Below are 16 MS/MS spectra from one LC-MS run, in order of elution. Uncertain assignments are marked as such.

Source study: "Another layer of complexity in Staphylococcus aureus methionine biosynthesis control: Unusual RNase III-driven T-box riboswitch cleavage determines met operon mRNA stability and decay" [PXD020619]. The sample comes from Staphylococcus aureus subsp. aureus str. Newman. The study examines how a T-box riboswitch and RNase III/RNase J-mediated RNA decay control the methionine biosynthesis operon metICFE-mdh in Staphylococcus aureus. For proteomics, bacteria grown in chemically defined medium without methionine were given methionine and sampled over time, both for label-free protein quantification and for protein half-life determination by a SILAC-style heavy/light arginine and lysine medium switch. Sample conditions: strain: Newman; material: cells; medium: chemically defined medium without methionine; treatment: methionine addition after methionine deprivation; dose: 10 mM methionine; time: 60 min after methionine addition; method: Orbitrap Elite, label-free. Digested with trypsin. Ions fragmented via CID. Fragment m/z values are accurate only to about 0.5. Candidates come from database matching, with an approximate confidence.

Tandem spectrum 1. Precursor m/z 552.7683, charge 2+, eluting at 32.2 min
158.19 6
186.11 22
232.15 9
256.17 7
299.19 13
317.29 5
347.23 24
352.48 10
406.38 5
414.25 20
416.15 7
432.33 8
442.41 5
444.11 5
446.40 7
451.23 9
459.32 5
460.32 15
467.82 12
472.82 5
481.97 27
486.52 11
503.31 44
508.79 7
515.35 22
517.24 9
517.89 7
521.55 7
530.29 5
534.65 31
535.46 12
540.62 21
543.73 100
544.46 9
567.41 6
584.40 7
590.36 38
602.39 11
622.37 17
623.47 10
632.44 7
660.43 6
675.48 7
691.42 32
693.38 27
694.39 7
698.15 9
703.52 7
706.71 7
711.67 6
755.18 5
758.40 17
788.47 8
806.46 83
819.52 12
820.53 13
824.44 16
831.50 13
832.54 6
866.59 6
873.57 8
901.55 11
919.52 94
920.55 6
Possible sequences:
- (cam)-GALDTSGVDGR - likely, 70%
- something else - unlikely, 30%
Interpreted peaks:
ion	m/z
y2	232.15
y3	347.23
y4	446.40
y5	503.31
y6	590.36
y7	691.42
y8	806.46
y9	919.52
y9(2+)	460.32
b2	186.11
b3	299.19
b4	414.25
b5	515.35
b6	602.39
b8	758.40
b9	873.57
b6-H2O	584.40
prec-H2O(2+)	543.73
y9 M+1	920.55

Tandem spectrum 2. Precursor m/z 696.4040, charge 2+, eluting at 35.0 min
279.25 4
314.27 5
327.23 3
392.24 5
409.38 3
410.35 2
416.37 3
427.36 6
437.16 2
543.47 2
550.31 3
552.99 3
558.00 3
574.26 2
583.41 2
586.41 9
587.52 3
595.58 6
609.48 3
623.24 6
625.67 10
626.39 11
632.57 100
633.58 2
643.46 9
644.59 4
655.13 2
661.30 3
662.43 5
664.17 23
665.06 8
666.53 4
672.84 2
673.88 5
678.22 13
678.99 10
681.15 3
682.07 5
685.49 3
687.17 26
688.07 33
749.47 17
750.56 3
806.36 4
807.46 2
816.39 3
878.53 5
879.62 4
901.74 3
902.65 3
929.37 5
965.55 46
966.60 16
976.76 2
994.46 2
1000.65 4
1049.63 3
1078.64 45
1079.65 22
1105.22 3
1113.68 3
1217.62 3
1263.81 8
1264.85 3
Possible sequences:
- KK(cam)LSEYGLQLR - likely, 75%
- something else - unlikely, 25%
Interpreted peaks:
ion	m/z
y3	416.37
y5	586.41
y6	749.47
y7	878.53
y8	965.55
y9	1078.64
y10	1263.81
y10(2+)	632.57
b2	314.27
b3	427.36
b5	643.46
b3-H2O	409.38
b5-NH3	626.39
prec-H2O(2+)	687.17
y5 M+1	587.52
b5 M+1	644.59
y6 M+1	750.56
y8 M+1	966.60
y9 M+1	1079.65
y10 M+1	1264.85

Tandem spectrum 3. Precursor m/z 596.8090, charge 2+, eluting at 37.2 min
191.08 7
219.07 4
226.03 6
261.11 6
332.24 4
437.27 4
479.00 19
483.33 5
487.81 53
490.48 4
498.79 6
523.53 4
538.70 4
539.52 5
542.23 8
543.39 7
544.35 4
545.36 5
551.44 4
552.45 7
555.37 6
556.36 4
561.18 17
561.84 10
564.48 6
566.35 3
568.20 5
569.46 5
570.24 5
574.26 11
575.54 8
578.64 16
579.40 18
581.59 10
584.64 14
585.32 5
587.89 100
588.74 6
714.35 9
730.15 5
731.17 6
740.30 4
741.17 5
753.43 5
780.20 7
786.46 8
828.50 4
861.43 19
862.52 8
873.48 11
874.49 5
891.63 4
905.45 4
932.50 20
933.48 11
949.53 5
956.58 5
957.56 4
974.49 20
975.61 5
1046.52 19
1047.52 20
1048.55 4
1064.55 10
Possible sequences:
- AFTSH(cam)LFANK - likely, 70%
- something else - unlikely, 30%
Interpreted peaks:
ion	m/z
y2	261.11
y3	332.24
y6	786.46
y7	873.48
y7(2+)	437.27
y8	974.49
y8(2+)	487.81
y9(2+)	561.18
b2	219.07
b6	714.35
b7	861.43
b8	932.50
b9	1046.52
y8-H2O	956.58
y8-H2O(2+)	479.00
a2	191.08
prec-H2O(2+)	587.89
b7 M+1	862.52
y7 M+1	874.49
b8 M+1	933.48
y8 M+1	975.61

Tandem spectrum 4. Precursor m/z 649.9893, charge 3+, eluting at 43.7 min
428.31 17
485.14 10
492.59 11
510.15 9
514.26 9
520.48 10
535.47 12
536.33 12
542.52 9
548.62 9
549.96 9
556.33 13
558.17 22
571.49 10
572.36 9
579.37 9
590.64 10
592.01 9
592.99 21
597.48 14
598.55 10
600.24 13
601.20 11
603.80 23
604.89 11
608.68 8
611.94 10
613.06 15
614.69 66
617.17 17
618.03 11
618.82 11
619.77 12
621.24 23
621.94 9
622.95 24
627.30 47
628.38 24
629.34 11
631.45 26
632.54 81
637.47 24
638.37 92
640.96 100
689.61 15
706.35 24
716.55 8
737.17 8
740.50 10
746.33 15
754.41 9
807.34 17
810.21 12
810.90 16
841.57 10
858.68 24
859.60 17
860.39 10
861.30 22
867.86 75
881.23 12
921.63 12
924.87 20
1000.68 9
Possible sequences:
- VNNEIRQ(deam)DGNTGEM(ox)ILK - possible, 60%
- VNNEIRQDGN(deam)TGEM(ox)ILK - unlikely, 20%
- VNN(deam)EIRQDGNTGEM(ox)ILK - unlikely, 10%
Positional isomers that this scan does not fully resolve.
From protein: Uncharacterized protein SAV0968 (SAV0968, Q99VC2)
Taxon: Staphylococcus aureus
Interpreted peaks for the leading candidate:
ion	m/z
y4	520.48
y6	706.35
y7	807.34
y11(2+)	611.94
y13(2+)	746.33
y14(2+)	810.90
y15(2+)	867.86
y16(2+)	924.87
b9(2+)	514.26
b10(2+)	571.49
b11(2+)	621.94

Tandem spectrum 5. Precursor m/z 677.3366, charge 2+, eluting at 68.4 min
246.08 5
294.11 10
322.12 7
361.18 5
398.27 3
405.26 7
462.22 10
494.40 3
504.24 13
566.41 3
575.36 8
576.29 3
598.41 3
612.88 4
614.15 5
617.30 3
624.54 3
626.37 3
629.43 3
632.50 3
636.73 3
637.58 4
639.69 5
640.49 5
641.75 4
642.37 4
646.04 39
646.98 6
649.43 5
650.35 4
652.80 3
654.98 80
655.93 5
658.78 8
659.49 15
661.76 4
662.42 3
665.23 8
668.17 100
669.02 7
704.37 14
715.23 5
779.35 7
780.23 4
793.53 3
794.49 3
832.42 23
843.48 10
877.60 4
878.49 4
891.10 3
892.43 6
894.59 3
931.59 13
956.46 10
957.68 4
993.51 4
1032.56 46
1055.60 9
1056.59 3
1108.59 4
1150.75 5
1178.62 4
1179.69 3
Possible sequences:
- (cam)-TYTVQELTDAR - likely, 65%
- something else - unlikely, 35%
Interpreted peaks:
ion	m/z
y2	246.08
y3	361.18
y4	462.22
y5	575.36
y6	704.37
y7	832.42
y8	931.59
y9	1032.56
b2	322.12
b5	650.35
b6	779.35
b7	892.43
b8	993.51
b9	1108.59
y10-NH3	1178.62
b3-H2O	405.26
b4-H2O	504.24
a2	294.11
prec-H2O(2+)	668.17
y5 M+1	576.29
b6 M+1	780.23

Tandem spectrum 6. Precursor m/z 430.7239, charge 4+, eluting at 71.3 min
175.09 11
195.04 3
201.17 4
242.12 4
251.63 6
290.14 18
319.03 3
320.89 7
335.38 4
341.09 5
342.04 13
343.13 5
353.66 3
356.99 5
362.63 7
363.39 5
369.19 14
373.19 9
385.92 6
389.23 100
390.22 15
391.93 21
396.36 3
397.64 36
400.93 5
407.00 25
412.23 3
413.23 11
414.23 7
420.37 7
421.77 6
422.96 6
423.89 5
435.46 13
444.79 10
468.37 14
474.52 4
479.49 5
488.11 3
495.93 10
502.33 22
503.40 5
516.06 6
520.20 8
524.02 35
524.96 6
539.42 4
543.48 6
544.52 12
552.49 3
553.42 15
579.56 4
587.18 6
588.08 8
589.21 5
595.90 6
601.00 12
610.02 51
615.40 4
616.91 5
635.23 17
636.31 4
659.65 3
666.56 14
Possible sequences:
- M(ox)E(-h2o)NFDKVKDIIVDR - probable, 85%
- something else - unlikely, 15%
Elemental formula: C75H122N20O24S
Error: +0.2 ppm
Cleavages seen: 9 of 13
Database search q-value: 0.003
From protein: Acyl carrier protein (acpP, A6QGD2)
Taxon: Staphylococcus aureus
Interpreted peaks:
ion	m/z
y1	175.09
y2	290.14
y3	389.23
y4	502.33
y5	615.40
b3	373.19
b4	520.20
b5	635.23
b8(2+)	495.93
b9(2+)	553.42
b9(3+)	369.19
b10(2+)	610.02
b10(3+)	407.00
b11(2+)	666.56
y10(2+) or b10-H2O(2+)	601.00
y3 M+1	390.22
y4 M+1	503.40
b5 M+1	636.31

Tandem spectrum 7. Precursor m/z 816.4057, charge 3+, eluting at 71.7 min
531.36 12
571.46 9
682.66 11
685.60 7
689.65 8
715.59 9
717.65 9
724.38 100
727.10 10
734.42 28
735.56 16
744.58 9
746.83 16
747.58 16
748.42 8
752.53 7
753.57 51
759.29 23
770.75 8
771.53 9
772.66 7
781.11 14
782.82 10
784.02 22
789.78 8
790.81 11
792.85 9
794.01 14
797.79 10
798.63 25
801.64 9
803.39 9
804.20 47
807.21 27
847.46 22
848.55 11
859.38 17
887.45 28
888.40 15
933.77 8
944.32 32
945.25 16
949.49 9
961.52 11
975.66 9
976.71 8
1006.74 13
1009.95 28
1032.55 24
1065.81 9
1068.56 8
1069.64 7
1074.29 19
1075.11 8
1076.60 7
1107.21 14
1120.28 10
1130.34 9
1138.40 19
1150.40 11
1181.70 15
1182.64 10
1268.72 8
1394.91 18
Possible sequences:
- AVQEMLGHSDISTTQ(deam)LYTHVSK via the M+1 peak - likely, 65%
- AVQ(deam)EMLGHSDISTTQLYTHVSK via the M+1 peak - unlikely, 15%
- AVQEMLGHSDISTTQLYTHVSK via the M+2 peak - unlikely, 5%
The 1 Da shift has two readings: isotope or deamidation.
Interpreted peaks for the leading candidate:
ion	m/z
y5	571.46
y6	734.42
y7	847.46
y13(2+)	747.58
y15(2+)	859.38
y17(2+)	944.32
y18(2+)	1009.95
b10	1068.56
b11	1181.70
b12	1268.72
b13(2+)	685.60
b20(2+)	1107.21
y20-H2O(3+)	753.57
y6 M+1	735.56
y7 M+1	848.55
b11 M+1	1182.64

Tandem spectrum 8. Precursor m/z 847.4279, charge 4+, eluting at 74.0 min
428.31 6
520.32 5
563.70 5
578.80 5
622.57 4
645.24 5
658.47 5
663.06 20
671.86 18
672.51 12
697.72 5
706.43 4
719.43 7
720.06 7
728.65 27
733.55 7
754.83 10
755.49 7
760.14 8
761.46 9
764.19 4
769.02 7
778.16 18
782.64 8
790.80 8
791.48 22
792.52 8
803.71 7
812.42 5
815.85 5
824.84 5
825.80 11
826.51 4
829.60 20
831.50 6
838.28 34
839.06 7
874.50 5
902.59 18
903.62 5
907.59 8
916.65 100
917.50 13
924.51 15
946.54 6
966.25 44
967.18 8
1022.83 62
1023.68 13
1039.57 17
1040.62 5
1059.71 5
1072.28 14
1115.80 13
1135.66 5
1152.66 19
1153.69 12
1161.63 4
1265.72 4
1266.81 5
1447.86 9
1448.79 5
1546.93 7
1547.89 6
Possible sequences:
- GVLHDKELTYSVIVPESHPNM(ox)PSTVTEAYR via the M+1 peak - possible, 60%
- GVLHDKELTYSVIVPESHPNMP(ox)STVTEAYR via the M+1 peak - unlikely, 15%
- GVLHDKELTYSVIVPESHPN(deam)M(ox)PSTVTEAYR - unlikely, 5%
- something else - unlikely, 20%
Interpreted peaks for the leading candidate:
ion	m/z
y16(2+)	916.65
y17(2+)	966.25
y18(2+)	1022.83
y19(2+)	1072.28
y20(2+)	1115.80
y27(3+)	1039.57
b12(2+)	671.86
b13(2+)	728.65
b14(2+)	778.16
y4-H2O	520.32
y10-H2O	1152.66
b7-H2O	761.46
b8-H2O	874.50
b12-H2O(2+) or b18-H2O(3+)	663.06
y10-H2O M+1	1153.69

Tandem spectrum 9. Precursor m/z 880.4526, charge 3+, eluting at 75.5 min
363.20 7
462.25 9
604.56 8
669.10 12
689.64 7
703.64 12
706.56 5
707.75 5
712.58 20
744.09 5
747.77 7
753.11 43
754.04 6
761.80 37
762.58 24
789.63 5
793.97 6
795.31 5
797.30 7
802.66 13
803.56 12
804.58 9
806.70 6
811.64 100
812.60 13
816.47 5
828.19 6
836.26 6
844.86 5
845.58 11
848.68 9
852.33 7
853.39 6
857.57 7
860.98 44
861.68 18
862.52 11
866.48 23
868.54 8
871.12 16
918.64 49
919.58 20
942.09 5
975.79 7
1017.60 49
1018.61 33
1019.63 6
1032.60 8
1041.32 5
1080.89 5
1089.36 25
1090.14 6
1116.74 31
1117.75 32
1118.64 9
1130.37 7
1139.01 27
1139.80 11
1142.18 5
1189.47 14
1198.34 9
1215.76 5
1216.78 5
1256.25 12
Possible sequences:
- KDLSNAGAHVVDESVVVDN(deam)NIVTSR - possible, 45%
- KDLSNAGAHVVDESVVVDNNIVTSR via the M+1 peak - unlikely, 15%
- KDLSNAGAHVVDESVVVDNN(deam)IVTSR - unlikely, 15%
- KDLSN(deam)AGAHVVDESVVVDNNIVTSR - unlikely, 5%
- something else - unlikely, 20%
Interpreted peaks for the leading candidate:
ion	m/z
y3	363.20
y4	462.25
y6	689.64
y10	1117.75
y17(2+)	942.09
y22(2+)	1142.18
y24(2+)	1256.25
b12(2+)	604.56
b13(2+)	669.10
b14(2+)	712.58
b16(2+)	811.64
b17(2+)	860.98
b18(2+)	918.64
b22(2+)	1139.01
b14-H2O(2+)	703.64
b15-H2O(2+)	753.11
b16-H2O(2+)	802.66
a9	866.48
b15(2+) or y22(3+)	761.80
y10 M+1	1118.64

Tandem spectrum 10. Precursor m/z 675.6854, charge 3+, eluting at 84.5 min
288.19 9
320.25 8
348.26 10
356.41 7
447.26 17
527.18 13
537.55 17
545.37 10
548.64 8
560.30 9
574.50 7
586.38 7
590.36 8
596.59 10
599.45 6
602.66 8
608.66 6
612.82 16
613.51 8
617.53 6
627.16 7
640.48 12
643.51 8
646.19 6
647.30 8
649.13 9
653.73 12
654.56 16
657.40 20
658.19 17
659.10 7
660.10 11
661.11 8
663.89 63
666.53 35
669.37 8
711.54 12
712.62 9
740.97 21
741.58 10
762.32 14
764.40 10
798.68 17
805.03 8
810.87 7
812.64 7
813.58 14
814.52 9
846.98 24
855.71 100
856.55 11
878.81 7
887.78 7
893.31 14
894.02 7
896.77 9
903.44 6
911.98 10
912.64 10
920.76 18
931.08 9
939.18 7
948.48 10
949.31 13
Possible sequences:
- W(ox)LNDGAKPTDTVHNILSK - likely, 75%
- something else - unlikely, 25%
Interpreted peaks:
ion	m/z
y5	574.50
y6	711.54
y6(2+)	356.41
y11(2+)	612.82
y14(2+)	740.97
y15(2+)	798.68
y16(2+)	855.71
y17(2+)	911.98
b4	545.37
b16(2+)	896.77
b11-H2O(2+)	599.45
b17-H2O(2+)	931.08

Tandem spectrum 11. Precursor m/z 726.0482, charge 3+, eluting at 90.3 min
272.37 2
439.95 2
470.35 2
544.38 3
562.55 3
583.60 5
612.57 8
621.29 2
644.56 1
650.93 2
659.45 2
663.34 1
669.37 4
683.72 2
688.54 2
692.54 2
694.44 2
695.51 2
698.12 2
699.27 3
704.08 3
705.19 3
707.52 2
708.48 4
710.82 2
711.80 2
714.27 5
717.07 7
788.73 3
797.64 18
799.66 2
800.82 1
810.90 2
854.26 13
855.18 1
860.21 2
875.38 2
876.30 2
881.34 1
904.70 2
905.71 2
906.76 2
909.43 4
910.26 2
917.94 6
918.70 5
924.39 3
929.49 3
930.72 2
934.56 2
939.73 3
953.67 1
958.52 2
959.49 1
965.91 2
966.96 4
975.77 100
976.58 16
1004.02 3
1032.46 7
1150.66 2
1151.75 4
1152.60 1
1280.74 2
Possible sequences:
- IIDQLEQLGYVSSAN(deam)GSKPR - probable, 95%
Elemental formula: C94H154N26O33
Error: +2.6 ppm
Cleavages seen: 7 of 19
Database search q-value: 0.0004
From protein: FtsK/SpoIIIE (DNA translocase stage III) family protein (NWMN_1634, A0A0H3K908)
Taxon: Staphylococcus aureus
Interpreted peaks:
ion	m/z
y5	544.38
y6	659.45
y15(2+)	797.64
y16(2+)	854.26
y17(2+)	917.94
y18(2+)	975.77
y19(3+)	688.54

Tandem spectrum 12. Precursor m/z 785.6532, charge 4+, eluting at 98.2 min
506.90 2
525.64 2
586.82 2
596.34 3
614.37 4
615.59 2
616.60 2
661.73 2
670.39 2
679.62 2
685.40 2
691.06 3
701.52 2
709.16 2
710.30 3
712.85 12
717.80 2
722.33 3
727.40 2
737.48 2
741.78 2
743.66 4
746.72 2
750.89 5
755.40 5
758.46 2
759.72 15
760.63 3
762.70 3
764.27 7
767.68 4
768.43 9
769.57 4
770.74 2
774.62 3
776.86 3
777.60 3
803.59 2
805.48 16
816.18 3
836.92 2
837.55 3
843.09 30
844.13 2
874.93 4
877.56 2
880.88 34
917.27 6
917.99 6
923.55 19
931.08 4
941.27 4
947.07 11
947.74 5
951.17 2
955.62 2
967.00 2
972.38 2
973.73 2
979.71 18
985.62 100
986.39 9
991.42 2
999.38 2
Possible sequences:
- SVDAQIIGEH(cam)GDTELPVWSHANIAGQPLK - possible, 40%
- SVDAQIIGEHGD(cam)TELPVWSHANIAGQPLK - unlikely, 15%
- SVDAQIIGE(cam)HGDTELPVWSHANIAGQPLK - unlikely, 10%
- something else - unlikely, 35%
Positional isomers that this scan does not fully resolve.
Interpreted peaks for the leading candidate:
ion	m/z
y14(2+)	759.72
y25(3+)	923.55
y26(3+)	947.07
y27(3+)	985.62
b6	614.37
b7	727.40
b22(3+) or y22(3+)	805.48
y23(3+) or b23(3+)	843.09
y16(2+) or y24(3+)	880.88
y18-H2O(2+) or y27-NH3(3+)	979.71

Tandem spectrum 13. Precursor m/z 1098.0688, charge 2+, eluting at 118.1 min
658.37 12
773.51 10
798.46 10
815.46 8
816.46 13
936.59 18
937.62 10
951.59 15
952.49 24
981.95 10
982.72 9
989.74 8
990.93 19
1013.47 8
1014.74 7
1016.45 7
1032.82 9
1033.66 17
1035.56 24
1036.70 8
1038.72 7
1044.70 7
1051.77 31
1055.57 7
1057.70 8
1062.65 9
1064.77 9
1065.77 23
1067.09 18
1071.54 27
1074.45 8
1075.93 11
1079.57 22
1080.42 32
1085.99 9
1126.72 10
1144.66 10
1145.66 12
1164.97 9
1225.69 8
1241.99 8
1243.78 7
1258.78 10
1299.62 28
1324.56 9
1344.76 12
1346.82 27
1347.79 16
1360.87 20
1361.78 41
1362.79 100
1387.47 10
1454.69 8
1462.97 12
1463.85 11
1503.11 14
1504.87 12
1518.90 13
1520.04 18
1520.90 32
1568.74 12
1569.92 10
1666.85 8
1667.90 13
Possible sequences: unknown

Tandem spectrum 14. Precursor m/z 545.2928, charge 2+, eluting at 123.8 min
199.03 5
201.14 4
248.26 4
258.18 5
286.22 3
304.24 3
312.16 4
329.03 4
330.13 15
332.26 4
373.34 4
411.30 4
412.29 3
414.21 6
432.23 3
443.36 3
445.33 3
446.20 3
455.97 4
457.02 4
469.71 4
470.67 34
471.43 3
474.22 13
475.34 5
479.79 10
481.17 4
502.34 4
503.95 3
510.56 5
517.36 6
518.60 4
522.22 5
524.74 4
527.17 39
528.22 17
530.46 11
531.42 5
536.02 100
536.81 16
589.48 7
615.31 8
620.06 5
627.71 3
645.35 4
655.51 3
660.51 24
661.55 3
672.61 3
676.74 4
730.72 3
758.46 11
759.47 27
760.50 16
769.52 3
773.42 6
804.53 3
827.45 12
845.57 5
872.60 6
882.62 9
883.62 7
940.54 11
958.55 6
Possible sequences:
- (cam)-DIQSSGLSIL - possible, 55%
- D(cam)IQSSGLSIL - unlikely, 10%
- something else - unlikely, 35%
Positional isomers that this scan does not fully resolve.
Interpreted peaks for the leading candidate:
ion	m/z
y3	332.26
y4	445.33
y5	502.34
y6	589.48
y8	804.53
b2	286.22
b3	414.21
b6	645.35
b7	758.46
b8	845.57
b9	958.55
b8-H2O	827.45
b9-H2O	940.54
a2	258.18
prec-H2O(2+)	536.02

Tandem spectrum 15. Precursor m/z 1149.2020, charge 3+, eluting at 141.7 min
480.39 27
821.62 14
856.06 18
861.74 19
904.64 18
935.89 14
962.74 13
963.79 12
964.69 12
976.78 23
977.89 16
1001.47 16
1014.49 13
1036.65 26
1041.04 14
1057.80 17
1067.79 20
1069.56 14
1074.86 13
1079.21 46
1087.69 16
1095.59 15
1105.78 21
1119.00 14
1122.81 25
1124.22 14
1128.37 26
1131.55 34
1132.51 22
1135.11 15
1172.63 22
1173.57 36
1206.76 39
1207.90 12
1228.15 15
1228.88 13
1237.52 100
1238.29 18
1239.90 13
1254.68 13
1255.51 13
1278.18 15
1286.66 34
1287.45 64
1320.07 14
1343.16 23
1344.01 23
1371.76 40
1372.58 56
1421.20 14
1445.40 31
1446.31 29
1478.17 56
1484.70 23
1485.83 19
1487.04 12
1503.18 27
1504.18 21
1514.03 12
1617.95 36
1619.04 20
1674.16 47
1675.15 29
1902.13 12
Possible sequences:
- VLNDDFGLVEGLM(ox)TTIHAYTGDQN(deam)TQDAPHR - unlikely, 35%
- VLNDDFGLVEGLM(ox)TTIHAYTGDQNTQ(deam)DAPHR - unlikely, 30%
- VLNDDFGLVEGLM(ox)TTIHAYTGDQ(deam)NTQDAPHR - unlikely, 25%
Positional isomers that this scan does not fully resolve.
Interpreted peaks for the leading candidate:
ion	m/z
y4	480.39
y19(2+)	1087.69
y21(2+)	1172.63
y22(2+)	1237.52
y23(2+)	1286.66
y24(2+)	1343.16
y25(2+)	1371.76
y26(2+)	1445.40
y27(2+)	1503.18
y30(2+)	1674.16
y20-H2O(2+)	1135.11
y22-H2O(2+)	1228.15
a11	1131.55

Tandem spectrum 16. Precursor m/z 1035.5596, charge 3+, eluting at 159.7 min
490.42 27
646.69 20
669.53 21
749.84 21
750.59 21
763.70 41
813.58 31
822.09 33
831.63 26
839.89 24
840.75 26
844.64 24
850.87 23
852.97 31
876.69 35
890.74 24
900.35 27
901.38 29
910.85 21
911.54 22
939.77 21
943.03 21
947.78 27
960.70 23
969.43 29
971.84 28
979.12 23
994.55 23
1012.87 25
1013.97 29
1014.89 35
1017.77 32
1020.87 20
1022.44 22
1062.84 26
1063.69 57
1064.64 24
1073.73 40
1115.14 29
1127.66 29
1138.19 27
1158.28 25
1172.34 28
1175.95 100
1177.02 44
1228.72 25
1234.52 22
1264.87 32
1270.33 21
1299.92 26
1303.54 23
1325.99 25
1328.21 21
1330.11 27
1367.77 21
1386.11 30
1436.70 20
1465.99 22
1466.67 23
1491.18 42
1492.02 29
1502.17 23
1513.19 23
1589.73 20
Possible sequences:
- IIKEN(deam)IQAALEYGAVDTVIDAIDTIVTSK - possible, 50%
- IIKENIQ(deam)AALEYGAVDTVIDAIDTIVTSK - unlikely, 30%
- something else - unlikely, 20%
Positional isomers that this scan does not fully resolve.
From protein: Ribitol-5-phosphate cytidylyltransferase 1 (tarI1, Q99WW8)
Taxon: Staphylococcus aureus
Interpreted peaks for the leading candidate:
ion	m/z
y7	763.70
y8	876.69
y9	947.78
y10	1062.84
y11	1175.95
y14	1491.18
b7	840.75
b19(2+)	1022.44
b26(2+)	1386.11
b27(2+)	1436.70
y17-H2O(2+)	850.87
b14-H2O(2+)	749.84
y11 M+1	1177.02
y14 M+1	1492.02